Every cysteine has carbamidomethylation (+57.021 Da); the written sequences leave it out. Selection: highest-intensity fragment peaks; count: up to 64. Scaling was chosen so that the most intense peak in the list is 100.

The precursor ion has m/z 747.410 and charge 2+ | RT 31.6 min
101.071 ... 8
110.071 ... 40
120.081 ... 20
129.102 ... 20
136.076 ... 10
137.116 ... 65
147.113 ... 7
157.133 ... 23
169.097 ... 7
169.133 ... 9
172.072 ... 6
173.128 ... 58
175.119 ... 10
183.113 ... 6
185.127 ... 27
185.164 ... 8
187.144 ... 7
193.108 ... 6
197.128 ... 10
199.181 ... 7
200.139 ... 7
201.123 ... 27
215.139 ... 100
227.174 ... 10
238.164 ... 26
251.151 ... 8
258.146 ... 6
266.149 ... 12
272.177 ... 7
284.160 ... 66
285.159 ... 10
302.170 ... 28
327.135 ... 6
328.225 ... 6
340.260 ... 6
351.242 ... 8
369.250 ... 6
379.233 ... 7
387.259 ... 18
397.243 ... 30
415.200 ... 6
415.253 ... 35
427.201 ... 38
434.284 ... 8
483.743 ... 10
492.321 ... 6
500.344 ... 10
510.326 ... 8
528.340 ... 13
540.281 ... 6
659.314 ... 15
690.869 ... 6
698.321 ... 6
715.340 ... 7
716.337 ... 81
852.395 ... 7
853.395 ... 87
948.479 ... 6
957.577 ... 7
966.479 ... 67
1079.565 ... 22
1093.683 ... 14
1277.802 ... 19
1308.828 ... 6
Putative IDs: {"LSTLILHGGGTVCR(+10.01)": "99%"}
Formula: C57[13C]6H110N16[15N]4O19S
Bond coverage: 9 of 13
Organism: Homo sapiens
Neutral mass: 1492.805 Da
Residues whose order the peaks leave open: G9-C13
Ions assigned:
| m/z | ion |
|---|---|
| 110.07 | imm(H) |
| 172.07 | int(GGG) |
| 173.13 | a2 |
| 183.11 | b2-H2O |
| 185.13 | y1 |
| 187.14 | int(TL-CO) |
| 197.13 | int(TL-H2O) |
| 199.18 | int(LI-CO) |
| 201.12 | b2 |
| 215.14 | int(TL) |
| 227.17 | int(LI) |
| 251.15 | int(LH) |
| 258.15 | int(GTV) |
| 284.16 | b3-H2O |
| 302.17 | b3 |
| 328.23 | int(TLI) |
| 340.26 | int(LIL) |
| 387.26 | a4 |
| 397.24 | b4-H2O |
| 415.25 | b4 |
| 427.20 | y8++ |
| 483.74 | y9++ |
| 500.34 | a5 |
| 510.33 | b5-H2O |
| 528.34 | b5 |
| 540.28 | y10++ |
| 659.31 | y6 |
| 690.87 | y13++ |
| 698.32 | y7-H2O |
| 716.34 | y7 |
| 853.40 | y8 |
| 966.48 | y9 |
| 1079.57 | y10 |

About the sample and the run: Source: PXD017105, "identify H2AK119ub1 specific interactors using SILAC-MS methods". The biological material was derived from Homo sapiens. Recorded for this sample: strain: HEK293T; material: nuclear extract pull-down; extract: mononucleosome pull-down, in-gel digest; bait: H2AK119ub1 mononucleosome and unmodified H2A mononucleosome mixed. Protein digestion was performed with trypsin. How were the spectra acquired? On Q Exactive, using HCD.